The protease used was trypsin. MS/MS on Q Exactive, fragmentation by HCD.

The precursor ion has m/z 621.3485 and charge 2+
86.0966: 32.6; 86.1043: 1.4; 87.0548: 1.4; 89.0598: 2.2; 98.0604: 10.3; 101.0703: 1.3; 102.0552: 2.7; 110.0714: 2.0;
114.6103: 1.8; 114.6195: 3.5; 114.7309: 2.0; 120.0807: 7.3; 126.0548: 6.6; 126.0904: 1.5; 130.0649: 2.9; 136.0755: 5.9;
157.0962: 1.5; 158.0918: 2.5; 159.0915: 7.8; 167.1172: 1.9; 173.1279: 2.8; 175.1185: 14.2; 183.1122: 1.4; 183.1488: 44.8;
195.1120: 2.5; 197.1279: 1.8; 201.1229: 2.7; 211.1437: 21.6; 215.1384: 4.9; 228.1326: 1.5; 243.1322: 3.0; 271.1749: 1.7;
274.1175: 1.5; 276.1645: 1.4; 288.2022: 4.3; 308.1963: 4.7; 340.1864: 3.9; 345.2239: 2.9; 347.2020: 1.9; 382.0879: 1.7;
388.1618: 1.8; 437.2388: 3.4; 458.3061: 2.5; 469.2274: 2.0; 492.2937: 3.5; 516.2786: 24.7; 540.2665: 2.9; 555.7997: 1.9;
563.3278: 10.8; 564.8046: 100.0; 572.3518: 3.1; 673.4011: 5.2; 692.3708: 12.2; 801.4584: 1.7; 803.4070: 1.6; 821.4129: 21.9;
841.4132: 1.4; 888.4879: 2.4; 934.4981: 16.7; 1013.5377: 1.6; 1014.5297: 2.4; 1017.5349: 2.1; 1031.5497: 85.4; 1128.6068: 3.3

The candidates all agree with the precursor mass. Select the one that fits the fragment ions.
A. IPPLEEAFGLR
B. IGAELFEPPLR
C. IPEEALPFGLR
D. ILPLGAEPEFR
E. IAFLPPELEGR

A (IPPLEEAFGLR). How many b and y ions match? 14 for A, 4 for B, 12 for C, 3 for D and 3 for E.

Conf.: 99%
Peak annotations: 175.12 -> y(1); 288.20 -> y(2); 345.22 -> y(3); 492.29 -> y(4); 563.33 -> y(5); 692.37 -> y(6); 821.41 -> y(7); 934.50 -> y(8); 1031.55 -> y(9); 516.28 -> y(9)++; 1128.61 -> y(10); 564.80 -> y(10)++; 211.14 -> b(2); 308.20 -> b(3); 158.09 -> y(1)-NH3; 271.17 -> y(2)-NH3; 803.41 -> y(7)-H2O; 1013.54 -> y(9)-H2O; 1014.53 -> y(9)-NH3; 555.80 -> y(10)-H2O++; 183.15 -> a(2); 167.12 -> int. PP-CO; 195.11 -> int. PP; 215.14 -> int. LE-CO; 243.13 -> int. LE; 340.19 -> int. PLE; 437.24 -> int. PPLE; 469.23 -> int. PLEE; 540.27 -> int. PLEEA; 86.10 -> imm L/I; 102.06 -> imm E; 120.08 -> imm F